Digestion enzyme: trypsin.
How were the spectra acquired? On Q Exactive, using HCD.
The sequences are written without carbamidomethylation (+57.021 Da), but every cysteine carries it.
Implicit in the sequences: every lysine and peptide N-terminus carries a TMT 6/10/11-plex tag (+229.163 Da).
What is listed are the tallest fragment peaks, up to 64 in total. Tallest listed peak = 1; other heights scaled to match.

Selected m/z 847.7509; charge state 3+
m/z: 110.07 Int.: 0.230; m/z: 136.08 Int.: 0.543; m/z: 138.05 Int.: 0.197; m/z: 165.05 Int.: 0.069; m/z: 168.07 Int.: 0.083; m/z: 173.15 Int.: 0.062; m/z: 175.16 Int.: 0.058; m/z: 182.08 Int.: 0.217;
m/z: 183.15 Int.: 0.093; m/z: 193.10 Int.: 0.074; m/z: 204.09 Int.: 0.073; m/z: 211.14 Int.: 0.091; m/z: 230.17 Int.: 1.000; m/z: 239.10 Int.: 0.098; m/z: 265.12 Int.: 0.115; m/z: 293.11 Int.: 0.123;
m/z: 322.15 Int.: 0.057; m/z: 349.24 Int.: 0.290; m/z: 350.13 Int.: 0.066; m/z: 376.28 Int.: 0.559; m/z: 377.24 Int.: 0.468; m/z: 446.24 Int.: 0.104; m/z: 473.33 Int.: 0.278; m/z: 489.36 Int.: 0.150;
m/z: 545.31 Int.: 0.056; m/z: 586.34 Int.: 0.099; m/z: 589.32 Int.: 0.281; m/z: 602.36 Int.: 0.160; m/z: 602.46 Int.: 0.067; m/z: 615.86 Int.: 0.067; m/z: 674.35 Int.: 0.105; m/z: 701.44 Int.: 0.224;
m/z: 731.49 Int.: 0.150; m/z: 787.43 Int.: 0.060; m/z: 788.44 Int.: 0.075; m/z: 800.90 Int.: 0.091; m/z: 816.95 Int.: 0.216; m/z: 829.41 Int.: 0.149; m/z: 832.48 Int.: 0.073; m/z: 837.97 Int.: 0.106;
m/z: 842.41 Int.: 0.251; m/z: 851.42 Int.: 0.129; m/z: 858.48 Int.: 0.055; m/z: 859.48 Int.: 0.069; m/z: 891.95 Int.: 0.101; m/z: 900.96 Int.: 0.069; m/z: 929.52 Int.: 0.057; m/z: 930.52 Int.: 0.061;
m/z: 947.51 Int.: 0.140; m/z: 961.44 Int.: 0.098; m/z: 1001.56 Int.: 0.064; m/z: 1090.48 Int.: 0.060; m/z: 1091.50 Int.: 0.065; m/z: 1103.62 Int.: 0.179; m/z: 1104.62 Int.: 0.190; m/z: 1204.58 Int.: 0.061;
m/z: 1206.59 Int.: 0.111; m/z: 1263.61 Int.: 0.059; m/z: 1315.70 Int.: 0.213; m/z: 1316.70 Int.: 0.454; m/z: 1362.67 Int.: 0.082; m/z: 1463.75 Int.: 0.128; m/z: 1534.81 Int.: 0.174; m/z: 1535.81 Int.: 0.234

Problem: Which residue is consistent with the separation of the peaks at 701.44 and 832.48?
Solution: The distance between the peaks is 131.04, which fits the residue mass of methionine (M), 131.04.

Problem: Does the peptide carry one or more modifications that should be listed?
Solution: No reportable modification.

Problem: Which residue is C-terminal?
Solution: Tyrosine [Y].

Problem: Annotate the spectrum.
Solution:
  182.08 y1+ +Y
  239.10 y2+ +G
  602.36 b4+
  701.44 b5+ +V
  832.48 b6+ +M
  947.51 b7+ +D
  1206.59 b10+ +SGD
  1263.61 b11+ +G
  1362.67 b12+ +V
  800.90 b14++ +TH
  851.42 b15++ +T
  900.96 b16++ +V
  350.13 y3-H2O+
  961.44 y18-H2O++
  842.41 b15-H2O++
  891.95 b16-H2O++
  110.07 imm. H
  136.08 imm. Y
  230.17 tag ion

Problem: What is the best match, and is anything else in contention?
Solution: TTGIVMDSGDGVTHTVPIYEGY, probability 99%

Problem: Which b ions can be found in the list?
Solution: b4, b5, b6, b7, b10, b11, b12, b14, b15 and b16.

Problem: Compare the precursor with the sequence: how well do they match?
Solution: Taking 847.7509 as the calculated m/z, the error equals 0.0 ppm.

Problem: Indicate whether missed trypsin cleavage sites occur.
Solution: No.